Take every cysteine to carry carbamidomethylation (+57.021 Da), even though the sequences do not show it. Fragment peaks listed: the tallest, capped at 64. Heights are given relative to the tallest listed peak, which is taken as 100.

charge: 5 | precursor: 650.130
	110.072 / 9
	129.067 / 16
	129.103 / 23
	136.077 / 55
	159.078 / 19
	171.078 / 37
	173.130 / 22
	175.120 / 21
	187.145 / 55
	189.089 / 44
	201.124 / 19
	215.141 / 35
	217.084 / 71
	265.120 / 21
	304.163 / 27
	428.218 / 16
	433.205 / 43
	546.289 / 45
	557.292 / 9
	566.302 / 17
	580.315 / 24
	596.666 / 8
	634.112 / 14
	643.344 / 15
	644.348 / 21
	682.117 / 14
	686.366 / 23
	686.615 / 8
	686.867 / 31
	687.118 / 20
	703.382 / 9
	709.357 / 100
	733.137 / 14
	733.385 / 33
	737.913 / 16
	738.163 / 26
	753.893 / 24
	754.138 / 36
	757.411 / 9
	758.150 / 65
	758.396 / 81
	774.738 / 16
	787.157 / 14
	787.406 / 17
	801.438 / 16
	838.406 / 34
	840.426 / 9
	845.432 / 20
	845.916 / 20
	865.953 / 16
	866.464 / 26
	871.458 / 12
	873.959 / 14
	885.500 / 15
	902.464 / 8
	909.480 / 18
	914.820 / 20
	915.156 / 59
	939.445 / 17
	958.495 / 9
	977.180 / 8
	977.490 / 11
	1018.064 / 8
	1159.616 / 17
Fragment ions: 175.120 y(1) +R, 304.163 y(2) +E, 433.205 y(3) +E, 546.289 y(4) +L, 709.357 y(5) +Y, 838.406 y(6) +E, 939.445 y(7) +T, 845.916 y(13)^2, 902.464 y(14)^2 +L, 915.156 y(23)^3, 977.180 y(25)^3 +GE, 217.084 b(2) +TD, 189.089 a(2), 110.072 imm. H, 136.077 imm. Y
Suggested sequence: TDTGEPMGRGTKVILHLKEDQ[Deamidated]TEYLEER (confidence 85%)
PTMs: deamidation on Q21 | Monoisotopic mass: 3245.5874 Da | Protein's organism: Homo sapiens | Measured neutral mass: 3245.614 Da | Order taken from the database: T1-D2, G4-E5, P6-I14, H16-Q21

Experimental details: Species: Homo sapiens. Digestion was done with trypsin. Spectra were acquired by HCD fragmentation.